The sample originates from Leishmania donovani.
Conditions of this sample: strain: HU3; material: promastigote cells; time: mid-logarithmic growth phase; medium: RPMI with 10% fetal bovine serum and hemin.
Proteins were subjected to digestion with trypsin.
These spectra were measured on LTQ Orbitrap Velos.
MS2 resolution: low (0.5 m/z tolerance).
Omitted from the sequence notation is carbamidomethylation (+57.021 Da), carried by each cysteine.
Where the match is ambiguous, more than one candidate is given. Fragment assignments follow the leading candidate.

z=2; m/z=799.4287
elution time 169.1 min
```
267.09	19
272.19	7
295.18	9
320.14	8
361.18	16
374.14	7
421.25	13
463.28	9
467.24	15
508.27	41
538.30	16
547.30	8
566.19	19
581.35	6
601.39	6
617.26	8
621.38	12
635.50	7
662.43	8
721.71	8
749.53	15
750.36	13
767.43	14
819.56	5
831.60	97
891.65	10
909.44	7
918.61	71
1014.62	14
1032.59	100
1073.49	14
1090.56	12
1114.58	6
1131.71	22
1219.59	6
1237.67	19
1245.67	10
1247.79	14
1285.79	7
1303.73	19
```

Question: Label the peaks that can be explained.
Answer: 361.18 y3; 508.27 y4; 621.38 y5; 831.60 y7; 918.61 y8; 1032.59 y9; 1131.71 y10; 1303.73 y12; 295.18 b2; 467.24 b4; 566.19 b5; 767.43 b7; 1090.56 b10; 1237.67 b11; 1014.62 y9-H2O; 1114.58 y10-NH3; 1285.79 y12-H2O; 662.43 b6-H2O; 1073.49 b10-NH3; 1219.59 b11-H2O; 267.09 a2; 538.30 a5

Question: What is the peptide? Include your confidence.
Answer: FFGDVNSPLLFSVR
Posterior probability: 99%

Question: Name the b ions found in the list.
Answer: b2, b4, b5, b7, b10 and b11.